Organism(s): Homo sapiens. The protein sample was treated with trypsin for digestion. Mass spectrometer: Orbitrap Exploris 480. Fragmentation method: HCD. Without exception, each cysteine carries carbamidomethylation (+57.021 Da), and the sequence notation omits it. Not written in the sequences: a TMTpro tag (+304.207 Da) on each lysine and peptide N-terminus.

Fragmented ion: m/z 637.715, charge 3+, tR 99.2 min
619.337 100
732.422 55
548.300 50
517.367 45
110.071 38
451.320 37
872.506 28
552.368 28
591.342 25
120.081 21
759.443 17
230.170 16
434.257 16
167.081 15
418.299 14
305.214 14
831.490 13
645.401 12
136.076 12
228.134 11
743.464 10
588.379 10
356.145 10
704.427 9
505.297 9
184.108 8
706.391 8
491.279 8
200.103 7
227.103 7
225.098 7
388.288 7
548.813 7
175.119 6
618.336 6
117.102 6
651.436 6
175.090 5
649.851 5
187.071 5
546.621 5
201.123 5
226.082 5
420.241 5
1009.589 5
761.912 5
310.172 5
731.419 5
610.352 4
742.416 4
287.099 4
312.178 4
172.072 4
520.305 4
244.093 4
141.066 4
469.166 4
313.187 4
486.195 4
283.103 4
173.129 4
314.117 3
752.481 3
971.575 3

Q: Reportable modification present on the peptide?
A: None to report.

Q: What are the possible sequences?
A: LVPEEVTSTVTK (very strong)

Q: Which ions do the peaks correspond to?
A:
451.32 → y1
552.37 → y2
651.44 → y3
752.48 → y4
418.30 → b1
517.37 → b2
743.46 → b4
872.51 → b5
971.58 → b6
356.15 → internal PEE
305.21 → whole tag
Apparently also in the isolation window: ENALVQMADGNQAQLAMSHLNGHK, 5+, precursor 637.93. Ions: b2 548.30, y2 588.38, b3 619.34, y3 645.40, b4 732.42, y4 759.44, b5 831.49, y6 1009.59